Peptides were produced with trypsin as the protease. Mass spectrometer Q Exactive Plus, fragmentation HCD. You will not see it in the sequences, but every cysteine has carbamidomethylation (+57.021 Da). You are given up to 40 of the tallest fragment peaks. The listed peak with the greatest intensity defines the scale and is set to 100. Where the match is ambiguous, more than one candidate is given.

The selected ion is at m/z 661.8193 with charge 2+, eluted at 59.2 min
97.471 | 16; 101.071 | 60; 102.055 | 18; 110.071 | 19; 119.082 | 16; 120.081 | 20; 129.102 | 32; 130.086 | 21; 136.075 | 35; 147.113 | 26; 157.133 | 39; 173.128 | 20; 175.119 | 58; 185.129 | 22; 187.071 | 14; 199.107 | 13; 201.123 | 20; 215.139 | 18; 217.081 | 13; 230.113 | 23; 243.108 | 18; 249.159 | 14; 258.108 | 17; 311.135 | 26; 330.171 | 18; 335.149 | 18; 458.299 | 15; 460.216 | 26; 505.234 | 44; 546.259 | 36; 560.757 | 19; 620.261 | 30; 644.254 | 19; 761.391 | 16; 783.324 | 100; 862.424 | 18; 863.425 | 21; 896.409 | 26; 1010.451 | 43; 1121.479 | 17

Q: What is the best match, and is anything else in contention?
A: ALQNIYDQSDR
Reliability: 0.99

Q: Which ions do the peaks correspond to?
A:
101.071,imm Q
136.075,imm Y
157.133,a2
175.119,y1
185.129,b2
243.108,int. QN
505.234,y4
560.757,y9-H2O^2
620.261,y5
783.324,y6
896.409,y7
1010.451,y8
1121.479,y9-NH3

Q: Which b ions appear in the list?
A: b2.

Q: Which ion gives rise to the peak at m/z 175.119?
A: The ion y1 gives the peak at m/z 175.119; it corresponds to the last residue (R), charge 1+.

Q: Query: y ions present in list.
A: y1, y4, y5, y6, y7 and y8.